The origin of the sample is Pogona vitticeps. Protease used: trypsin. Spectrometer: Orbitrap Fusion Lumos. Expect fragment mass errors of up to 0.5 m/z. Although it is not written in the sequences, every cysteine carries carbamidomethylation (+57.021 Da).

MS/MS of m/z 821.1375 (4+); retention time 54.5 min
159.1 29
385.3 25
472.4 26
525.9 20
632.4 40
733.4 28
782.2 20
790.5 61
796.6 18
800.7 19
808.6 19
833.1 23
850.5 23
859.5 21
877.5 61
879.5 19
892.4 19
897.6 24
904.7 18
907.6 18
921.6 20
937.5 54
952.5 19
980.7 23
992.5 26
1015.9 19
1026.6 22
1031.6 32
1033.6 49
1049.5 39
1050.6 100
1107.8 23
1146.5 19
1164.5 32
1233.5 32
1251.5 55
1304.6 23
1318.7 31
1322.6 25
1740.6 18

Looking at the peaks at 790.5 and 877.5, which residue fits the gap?
The peaks are 87.0 apart, matching serine (S) with residue mass 87.0.

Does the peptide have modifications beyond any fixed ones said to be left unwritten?
None.

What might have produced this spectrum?
- SKKYSDVEIPASVTGYSFASDGDSGTCSPLR (0.99)

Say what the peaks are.
ion	m/z
b9	1050.6
y7	790.5
y8	877.5
y12	1251.5
b8	937.5
b9-NH3	1033.6
y5	632.4
y10	1049.5
y11	1164.5
y6	733.4
y4	472.4
y9	992.5
y3	385.3
y13	1322.6
b25³⁺	850.5
b18²⁺	980.7
y22-H2O²⁺	1107.8
y13-H2O	1304.6
y8-H2O	859.5
b15²⁺	782.2
b9²⁺	525.9
b19²⁺	1015.9
y11-H2O	1146.5
b7	808.6

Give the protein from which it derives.
Alpha-adducin (ADD1, A0A6J0V1Q7), residues 403 to 433.

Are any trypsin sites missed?
Uncut after K2 and K3; total 2.

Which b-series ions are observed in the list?
b7, b8, b9, b15, b18, b19 and b25.